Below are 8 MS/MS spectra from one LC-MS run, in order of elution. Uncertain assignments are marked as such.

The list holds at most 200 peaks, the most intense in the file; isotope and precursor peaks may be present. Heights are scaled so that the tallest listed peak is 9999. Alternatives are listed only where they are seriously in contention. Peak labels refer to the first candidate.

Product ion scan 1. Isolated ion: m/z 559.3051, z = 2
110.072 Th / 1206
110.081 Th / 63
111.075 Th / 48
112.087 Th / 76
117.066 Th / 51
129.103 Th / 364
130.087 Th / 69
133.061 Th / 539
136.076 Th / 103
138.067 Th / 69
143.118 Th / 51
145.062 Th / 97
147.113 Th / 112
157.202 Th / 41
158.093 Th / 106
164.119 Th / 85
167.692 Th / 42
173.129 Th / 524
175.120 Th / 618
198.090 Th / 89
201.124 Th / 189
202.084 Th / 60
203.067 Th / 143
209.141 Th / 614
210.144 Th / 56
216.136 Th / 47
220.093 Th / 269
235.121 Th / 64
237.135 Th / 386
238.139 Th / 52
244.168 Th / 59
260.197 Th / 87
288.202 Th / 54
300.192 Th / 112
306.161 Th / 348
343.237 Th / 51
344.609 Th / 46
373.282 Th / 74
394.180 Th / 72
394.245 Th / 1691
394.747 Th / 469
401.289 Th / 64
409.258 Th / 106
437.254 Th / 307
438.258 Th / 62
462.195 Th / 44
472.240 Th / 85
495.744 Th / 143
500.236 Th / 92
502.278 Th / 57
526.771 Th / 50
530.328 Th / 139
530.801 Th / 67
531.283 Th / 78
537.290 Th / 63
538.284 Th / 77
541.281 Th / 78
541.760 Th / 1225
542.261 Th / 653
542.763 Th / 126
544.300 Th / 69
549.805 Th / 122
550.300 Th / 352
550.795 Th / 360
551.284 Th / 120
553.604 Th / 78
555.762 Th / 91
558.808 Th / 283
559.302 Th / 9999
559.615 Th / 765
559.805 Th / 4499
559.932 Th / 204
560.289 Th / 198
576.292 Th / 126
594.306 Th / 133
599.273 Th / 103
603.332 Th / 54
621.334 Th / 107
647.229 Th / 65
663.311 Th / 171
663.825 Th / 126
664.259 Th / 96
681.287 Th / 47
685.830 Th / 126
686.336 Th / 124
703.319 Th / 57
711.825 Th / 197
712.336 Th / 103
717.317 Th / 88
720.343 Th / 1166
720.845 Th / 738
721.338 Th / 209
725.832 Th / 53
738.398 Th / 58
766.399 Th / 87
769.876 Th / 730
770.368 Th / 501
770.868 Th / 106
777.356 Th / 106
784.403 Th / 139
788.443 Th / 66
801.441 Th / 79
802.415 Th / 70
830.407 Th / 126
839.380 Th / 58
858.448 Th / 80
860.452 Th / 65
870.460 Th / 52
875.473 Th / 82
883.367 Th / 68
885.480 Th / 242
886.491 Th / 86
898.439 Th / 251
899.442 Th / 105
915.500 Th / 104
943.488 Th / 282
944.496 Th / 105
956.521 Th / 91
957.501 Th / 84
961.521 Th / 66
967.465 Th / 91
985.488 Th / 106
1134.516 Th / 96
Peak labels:
y1 175.120
y2 288.202
y3 401.289
y4 530.328
y6²⁺ 394.245
y9²⁺ 530.801
b2 145.062
b7 717.317
b8 830.407
b9 943.488
b9²⁺ 472.240
y1-NH3 158.093
y7-NH3 885.480
y8-NH3 956.521
b3-H2O 198.090
a2 117.066
a9 915.500
prec-H2O²⁺ 550.300
prec-NH3²⁺ 550.795
prec²⁺ 559.302
imm(R-NH3) 112.087
y6²⁺ iso1 394.747
prec²⁺ iso1 559.805
y7-NH3 iso1 886.491
b9 iso1 944.496
ID: GSADTRELLR
Certainty: 90%
Modified residues: none
Calculated monoisotopic mass: 1116.5887 Da
Precursor mass error: +6.2 ppm
Precursor neutral mass: 1116.596 Da

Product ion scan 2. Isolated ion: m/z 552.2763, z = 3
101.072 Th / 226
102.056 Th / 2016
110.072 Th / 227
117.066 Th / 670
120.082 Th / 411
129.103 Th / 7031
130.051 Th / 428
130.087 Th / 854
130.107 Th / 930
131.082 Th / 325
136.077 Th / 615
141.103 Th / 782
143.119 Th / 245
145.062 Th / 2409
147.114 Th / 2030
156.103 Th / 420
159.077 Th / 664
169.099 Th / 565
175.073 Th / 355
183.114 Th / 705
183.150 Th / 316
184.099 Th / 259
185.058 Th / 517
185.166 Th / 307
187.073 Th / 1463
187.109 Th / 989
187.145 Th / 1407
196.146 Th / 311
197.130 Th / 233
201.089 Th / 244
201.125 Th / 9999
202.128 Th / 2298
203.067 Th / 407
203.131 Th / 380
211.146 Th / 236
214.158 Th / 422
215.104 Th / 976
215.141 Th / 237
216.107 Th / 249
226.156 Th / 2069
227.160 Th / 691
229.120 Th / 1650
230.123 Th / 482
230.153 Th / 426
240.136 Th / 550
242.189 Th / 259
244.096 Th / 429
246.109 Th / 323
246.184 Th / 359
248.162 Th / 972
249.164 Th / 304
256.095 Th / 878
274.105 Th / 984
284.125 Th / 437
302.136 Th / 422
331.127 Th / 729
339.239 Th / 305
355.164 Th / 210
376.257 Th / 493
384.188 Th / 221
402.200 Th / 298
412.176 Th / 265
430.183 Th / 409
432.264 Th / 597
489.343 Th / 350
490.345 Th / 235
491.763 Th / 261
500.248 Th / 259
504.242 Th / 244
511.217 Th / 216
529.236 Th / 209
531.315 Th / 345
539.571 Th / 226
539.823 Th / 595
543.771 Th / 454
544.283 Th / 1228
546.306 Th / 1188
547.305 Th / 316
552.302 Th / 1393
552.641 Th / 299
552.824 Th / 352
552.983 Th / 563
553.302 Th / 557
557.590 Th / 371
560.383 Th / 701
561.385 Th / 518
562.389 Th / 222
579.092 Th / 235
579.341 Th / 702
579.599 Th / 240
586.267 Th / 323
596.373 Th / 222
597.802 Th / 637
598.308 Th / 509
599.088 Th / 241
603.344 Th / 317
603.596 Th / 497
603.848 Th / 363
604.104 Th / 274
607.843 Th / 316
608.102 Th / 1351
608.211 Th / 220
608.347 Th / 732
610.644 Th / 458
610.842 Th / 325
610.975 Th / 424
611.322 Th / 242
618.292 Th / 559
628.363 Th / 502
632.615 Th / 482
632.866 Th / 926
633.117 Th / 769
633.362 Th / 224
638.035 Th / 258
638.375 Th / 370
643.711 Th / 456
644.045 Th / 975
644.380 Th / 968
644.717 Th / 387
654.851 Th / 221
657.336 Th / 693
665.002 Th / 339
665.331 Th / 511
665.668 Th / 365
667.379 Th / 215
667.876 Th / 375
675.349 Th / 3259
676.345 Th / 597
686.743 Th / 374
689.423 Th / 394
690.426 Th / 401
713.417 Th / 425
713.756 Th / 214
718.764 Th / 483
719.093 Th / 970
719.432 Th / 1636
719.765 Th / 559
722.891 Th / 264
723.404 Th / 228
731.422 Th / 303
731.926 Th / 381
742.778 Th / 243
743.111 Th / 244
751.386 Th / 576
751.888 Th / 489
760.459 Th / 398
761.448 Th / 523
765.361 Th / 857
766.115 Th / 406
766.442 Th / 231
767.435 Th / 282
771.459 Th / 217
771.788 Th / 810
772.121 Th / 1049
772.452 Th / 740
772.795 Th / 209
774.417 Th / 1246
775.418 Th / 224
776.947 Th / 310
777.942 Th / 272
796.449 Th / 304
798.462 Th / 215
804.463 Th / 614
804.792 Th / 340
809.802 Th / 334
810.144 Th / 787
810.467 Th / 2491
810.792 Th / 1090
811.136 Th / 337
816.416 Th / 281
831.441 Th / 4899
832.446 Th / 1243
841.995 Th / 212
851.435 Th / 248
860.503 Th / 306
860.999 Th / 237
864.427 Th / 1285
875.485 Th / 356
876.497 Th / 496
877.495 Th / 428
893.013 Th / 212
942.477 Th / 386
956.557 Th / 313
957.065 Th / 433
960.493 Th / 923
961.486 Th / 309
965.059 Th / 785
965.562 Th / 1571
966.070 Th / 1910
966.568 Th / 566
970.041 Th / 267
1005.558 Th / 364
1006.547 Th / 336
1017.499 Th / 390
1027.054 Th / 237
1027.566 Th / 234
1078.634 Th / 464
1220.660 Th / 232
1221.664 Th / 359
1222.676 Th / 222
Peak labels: none made
ID: not identified
Precursor neutral mass: 1653.807 Da
A peptide near this m/z would explain some peaks: SGEGVENWVK/2 at m/z 552.77, with b2 145.062, y1 147.114, b3 274.105, b4 331.127, y4 546.306, y5 675.349, y6 774.417, y7 831.441, y9 1017.499

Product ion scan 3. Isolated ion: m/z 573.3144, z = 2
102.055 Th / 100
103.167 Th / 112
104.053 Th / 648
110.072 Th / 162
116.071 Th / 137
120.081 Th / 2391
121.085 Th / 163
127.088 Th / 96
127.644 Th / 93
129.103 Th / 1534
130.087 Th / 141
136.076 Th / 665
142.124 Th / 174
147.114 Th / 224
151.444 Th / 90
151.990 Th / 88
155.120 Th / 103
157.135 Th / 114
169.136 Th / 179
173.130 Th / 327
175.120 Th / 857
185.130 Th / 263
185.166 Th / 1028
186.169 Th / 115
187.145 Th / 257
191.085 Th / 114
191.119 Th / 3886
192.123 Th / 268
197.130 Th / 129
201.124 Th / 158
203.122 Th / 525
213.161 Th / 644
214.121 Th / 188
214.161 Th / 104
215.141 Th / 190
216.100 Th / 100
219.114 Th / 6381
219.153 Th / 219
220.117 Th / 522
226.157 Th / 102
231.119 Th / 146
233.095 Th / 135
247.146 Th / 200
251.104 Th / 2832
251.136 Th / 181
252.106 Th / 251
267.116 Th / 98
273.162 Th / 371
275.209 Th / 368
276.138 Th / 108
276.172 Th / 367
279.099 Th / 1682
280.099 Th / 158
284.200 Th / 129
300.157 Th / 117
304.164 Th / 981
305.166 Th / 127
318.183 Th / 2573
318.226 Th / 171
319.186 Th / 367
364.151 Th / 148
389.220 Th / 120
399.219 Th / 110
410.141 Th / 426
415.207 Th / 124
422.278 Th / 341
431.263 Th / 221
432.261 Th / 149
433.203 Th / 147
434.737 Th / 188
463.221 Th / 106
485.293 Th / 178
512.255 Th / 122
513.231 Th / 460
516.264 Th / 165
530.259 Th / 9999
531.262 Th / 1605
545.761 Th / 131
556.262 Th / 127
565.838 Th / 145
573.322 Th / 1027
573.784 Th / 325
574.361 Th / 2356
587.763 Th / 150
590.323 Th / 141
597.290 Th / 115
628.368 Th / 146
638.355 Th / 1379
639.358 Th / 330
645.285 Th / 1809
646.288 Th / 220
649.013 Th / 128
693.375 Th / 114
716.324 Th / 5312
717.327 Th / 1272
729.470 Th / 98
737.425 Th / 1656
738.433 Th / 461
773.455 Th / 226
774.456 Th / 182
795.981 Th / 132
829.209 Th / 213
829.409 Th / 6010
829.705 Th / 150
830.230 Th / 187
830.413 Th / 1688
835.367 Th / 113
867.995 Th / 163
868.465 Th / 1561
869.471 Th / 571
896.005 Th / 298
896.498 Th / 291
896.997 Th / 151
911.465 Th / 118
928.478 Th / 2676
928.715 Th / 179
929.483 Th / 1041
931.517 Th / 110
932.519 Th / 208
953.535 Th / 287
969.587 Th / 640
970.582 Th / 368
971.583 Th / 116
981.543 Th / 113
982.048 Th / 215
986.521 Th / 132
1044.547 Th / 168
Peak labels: none made
ID: no reliable match
Precursor neutral mass: 1144.614 Da

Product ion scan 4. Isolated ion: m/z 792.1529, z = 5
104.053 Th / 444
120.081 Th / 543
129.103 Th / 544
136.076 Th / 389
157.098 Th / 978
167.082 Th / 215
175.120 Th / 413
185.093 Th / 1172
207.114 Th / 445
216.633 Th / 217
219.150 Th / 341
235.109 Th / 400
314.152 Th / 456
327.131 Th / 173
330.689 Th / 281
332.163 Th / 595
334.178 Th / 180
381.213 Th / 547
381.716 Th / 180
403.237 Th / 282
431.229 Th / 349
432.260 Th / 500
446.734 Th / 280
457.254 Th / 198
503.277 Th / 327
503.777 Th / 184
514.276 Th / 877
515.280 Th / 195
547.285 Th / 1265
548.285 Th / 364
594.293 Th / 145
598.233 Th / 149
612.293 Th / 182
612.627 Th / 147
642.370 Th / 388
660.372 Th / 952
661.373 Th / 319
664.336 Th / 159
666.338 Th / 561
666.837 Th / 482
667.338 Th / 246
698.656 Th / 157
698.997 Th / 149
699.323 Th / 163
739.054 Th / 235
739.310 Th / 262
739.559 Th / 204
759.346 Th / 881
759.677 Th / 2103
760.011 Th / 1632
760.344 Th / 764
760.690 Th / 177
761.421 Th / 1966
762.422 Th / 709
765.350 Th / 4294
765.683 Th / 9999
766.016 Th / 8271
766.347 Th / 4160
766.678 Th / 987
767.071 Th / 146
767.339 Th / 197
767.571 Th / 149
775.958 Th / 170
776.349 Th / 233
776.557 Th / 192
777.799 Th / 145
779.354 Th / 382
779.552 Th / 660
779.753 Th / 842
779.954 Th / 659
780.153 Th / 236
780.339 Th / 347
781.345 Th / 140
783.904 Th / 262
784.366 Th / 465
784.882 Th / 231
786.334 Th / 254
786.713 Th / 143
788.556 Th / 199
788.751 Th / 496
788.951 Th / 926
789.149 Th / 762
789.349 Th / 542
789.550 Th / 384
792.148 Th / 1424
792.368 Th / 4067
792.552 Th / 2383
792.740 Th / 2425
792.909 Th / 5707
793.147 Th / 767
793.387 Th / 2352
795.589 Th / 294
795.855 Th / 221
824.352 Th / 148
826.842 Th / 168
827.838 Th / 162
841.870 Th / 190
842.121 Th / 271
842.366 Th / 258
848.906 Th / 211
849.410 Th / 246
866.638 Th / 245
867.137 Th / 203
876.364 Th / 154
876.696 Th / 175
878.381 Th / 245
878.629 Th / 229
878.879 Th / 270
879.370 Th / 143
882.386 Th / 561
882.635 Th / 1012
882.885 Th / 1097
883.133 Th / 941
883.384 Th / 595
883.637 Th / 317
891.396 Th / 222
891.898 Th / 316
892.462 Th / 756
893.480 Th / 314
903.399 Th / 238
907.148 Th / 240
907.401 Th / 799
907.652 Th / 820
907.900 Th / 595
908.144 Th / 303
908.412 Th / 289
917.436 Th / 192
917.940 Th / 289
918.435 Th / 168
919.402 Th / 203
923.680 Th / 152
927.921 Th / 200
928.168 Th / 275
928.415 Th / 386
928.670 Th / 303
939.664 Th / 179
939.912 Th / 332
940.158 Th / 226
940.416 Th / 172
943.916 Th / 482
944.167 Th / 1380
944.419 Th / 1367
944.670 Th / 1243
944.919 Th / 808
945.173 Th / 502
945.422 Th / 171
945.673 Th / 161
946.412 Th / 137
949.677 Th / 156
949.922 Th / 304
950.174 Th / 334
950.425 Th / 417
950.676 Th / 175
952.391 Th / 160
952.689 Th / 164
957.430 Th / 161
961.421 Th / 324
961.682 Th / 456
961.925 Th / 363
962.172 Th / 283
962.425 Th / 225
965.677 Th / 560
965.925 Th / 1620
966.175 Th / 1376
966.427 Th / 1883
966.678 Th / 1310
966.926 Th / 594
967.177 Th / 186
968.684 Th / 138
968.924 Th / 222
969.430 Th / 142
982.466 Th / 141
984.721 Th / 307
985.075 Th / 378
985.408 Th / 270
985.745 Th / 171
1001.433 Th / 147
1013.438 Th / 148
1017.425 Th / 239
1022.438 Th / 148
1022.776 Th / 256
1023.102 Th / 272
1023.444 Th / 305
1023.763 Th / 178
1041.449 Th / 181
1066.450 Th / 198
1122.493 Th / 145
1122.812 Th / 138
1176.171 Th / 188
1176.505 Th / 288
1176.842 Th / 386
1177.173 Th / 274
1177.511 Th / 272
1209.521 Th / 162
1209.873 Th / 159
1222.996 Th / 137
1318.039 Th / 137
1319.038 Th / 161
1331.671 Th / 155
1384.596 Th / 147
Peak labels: none made
ID: unknown
Precursor neutral mass: 3955.728 Da

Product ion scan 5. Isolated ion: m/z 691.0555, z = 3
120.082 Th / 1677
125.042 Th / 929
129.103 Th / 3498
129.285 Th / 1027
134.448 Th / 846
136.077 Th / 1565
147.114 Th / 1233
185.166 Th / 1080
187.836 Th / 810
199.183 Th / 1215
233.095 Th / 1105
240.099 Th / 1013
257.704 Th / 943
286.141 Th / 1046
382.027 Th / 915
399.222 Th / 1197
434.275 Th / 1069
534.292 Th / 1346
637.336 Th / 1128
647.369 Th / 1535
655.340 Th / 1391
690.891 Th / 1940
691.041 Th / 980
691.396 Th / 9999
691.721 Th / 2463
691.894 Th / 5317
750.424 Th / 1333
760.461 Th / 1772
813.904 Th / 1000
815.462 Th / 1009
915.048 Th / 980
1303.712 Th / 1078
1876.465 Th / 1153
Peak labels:
y1 147.114
y5 534.292
y6 647.369
y7 760.461
y12 1303.712
b6 655.340
y1-H2O 129.103
b2-NH3 240.099
b6-H2O 637.336
b7-H2O 750.424
internal LGD 286.141
internal LGDL 399.222
ID: QQLGDLIVDESIILSDGKK
Certainty: 90%
Modified residues: none
Calculated monoisotopic mass: 2070.1208 Da
Precursor mass error: +11.5 ppm
Precursor neutral mass: 2070.145 Da

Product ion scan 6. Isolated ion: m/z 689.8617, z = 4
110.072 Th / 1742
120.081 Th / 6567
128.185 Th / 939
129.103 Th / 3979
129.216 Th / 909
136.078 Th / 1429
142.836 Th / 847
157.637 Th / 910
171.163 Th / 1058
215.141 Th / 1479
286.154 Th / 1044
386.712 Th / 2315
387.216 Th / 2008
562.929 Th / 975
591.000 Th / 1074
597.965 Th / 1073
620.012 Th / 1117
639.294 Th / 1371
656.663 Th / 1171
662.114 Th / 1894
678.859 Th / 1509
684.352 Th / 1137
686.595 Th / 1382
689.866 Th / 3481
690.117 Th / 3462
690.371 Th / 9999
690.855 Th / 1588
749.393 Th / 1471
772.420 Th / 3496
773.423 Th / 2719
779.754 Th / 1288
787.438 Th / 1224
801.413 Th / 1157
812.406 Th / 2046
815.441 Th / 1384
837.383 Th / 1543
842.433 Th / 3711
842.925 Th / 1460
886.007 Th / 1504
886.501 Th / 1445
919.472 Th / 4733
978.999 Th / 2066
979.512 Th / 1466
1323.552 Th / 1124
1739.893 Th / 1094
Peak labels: none made
ID: not identified
Precursor neutral mass: 2755.418 Da

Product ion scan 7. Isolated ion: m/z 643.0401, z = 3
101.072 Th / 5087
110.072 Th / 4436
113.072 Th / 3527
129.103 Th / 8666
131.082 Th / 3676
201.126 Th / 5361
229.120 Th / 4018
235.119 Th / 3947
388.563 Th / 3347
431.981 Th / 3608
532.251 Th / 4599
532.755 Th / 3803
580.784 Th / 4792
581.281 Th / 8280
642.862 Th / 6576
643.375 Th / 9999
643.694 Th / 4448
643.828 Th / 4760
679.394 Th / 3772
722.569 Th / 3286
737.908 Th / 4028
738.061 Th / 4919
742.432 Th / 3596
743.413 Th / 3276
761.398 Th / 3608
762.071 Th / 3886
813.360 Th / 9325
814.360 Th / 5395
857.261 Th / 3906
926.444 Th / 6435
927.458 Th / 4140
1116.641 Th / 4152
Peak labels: none made
ID: unknown
Precursor neutral mass: 1926.098 Da

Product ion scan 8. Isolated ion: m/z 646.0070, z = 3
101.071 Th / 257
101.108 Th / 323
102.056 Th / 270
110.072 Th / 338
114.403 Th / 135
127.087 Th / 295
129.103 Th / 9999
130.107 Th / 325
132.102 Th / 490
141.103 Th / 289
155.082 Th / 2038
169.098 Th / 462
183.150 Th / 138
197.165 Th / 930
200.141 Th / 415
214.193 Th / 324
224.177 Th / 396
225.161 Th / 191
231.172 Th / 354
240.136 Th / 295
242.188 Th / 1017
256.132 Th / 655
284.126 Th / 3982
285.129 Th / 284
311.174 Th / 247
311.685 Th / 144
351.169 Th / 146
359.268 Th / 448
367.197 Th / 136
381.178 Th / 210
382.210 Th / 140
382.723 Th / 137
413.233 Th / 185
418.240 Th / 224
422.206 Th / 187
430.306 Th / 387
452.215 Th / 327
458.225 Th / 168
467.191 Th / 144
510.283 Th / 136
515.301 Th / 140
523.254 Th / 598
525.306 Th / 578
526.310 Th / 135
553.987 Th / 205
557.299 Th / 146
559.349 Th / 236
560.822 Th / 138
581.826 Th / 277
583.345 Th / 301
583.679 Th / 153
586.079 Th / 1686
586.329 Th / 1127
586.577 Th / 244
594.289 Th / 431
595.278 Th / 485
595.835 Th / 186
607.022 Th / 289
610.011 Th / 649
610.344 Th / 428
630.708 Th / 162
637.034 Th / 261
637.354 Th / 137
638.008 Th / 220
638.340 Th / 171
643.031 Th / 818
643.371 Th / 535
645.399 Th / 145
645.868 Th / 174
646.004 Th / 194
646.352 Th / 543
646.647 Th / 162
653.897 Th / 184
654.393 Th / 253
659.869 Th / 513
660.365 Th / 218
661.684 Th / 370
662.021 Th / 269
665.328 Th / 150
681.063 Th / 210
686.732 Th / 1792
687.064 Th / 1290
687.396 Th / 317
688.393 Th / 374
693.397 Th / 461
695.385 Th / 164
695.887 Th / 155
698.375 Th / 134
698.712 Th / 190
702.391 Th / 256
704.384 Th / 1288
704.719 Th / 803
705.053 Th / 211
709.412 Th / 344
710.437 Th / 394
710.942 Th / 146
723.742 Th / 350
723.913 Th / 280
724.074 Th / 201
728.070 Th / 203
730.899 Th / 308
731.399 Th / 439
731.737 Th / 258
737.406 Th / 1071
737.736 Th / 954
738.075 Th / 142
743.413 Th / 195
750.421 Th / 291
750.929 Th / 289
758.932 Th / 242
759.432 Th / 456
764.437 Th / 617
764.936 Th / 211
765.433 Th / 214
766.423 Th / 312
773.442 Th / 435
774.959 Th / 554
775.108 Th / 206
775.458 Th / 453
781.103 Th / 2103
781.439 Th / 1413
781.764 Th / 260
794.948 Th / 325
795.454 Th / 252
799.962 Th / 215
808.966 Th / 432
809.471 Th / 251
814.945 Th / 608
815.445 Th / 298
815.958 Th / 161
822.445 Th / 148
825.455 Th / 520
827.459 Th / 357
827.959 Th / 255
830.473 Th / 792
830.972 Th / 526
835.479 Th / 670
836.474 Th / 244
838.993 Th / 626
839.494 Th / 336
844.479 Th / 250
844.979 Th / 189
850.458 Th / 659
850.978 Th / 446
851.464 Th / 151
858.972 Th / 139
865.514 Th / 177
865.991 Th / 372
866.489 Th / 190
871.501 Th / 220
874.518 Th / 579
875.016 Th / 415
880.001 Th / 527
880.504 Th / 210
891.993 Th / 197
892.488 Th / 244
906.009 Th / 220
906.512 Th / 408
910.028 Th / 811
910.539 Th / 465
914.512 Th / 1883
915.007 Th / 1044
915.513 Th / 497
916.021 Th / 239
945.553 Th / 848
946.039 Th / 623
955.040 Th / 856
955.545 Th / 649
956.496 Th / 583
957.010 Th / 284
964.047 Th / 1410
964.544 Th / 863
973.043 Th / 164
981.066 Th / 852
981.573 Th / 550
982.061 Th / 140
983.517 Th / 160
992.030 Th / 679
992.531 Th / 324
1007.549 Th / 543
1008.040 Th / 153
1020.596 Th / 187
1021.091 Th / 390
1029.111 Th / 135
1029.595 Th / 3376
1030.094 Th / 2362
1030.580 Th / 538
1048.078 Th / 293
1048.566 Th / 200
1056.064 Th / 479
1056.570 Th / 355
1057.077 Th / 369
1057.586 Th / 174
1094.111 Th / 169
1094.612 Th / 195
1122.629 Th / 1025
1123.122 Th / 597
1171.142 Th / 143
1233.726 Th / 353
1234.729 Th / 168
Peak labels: none made
ID: no confident match
Precursor neutral mass: 1934.999 Da
A peptide near this m/z would explain some peaks: KIPGEPAAAAQELVRLLHEEAKVL/4 at m/z 646.38, with y1 132.102, y2 231.172, b2 242.188, y3 359.268, y4 430.306, b5 525.306, y5 559.349, y6 688.393, b7 693.397

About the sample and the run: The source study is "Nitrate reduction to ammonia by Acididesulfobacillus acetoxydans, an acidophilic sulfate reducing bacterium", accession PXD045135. The sample was sourced from Acididesulfobacillus acetoxydans. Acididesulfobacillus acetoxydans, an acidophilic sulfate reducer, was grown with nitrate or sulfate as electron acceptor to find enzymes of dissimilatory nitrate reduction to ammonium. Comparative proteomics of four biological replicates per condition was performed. The sample: strain: DSM 29876; material: cells; medium: anoxic basal medium with glycerol and yeast extract; time: mid-exponential phase; treatment: sulfate as electron acceptor (20 mM sulfate). The sample was digested using trypsin. These are HCD spectra acquired on Orbitrap Exploris 480.